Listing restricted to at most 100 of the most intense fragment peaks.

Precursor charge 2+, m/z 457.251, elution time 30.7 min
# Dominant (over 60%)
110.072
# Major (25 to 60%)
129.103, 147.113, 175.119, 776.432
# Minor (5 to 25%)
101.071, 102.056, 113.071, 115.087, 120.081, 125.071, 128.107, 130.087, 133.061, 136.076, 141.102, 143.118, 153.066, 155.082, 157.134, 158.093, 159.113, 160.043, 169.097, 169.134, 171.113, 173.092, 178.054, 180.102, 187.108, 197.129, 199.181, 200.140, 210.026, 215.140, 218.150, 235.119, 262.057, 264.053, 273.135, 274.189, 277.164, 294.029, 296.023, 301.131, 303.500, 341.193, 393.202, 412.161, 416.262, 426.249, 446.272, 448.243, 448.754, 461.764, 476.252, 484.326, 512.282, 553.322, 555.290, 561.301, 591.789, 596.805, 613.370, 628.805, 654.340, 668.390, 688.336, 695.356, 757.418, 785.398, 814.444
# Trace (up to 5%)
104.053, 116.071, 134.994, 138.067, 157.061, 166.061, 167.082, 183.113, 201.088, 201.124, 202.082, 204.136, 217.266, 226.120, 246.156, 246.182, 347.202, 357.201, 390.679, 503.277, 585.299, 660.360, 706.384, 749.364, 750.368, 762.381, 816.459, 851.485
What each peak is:
175.119 → y1 +R
274.189 → y2 +V
484.326 → y4 +PL
613.370 → y5 +E
776.432 → y6 +Y
301.131 → b2 +HY
158.093 → y1-NH3
412.161 → b3-H2O
273.135 → a2
448.243 → prec-H2O++
102.056 → immonium E
110.072 → immonium H
136.076 → immonium Y
Sequences that fit:
1. HYEPLVR, good
Modified residues: none
Chemical formula: C42H64N12O11
Theoretical neutral mass: 912.4818 Da
Intensity explained: 32%
Bonds covered: 5 of 6
Protein: Sigma-70 family RNA polymerase sigma factor (KB449_21710, A0ABT6TL45)
Location: 35-41
Neutral mass: 912.487 Da
Residues whose order the peaks leave open: P4-L5

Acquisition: The sample analysed here came from Cohnella sp. The protease used was trypsin. Instrument: Q Exactive HF; fragmentation: HCD.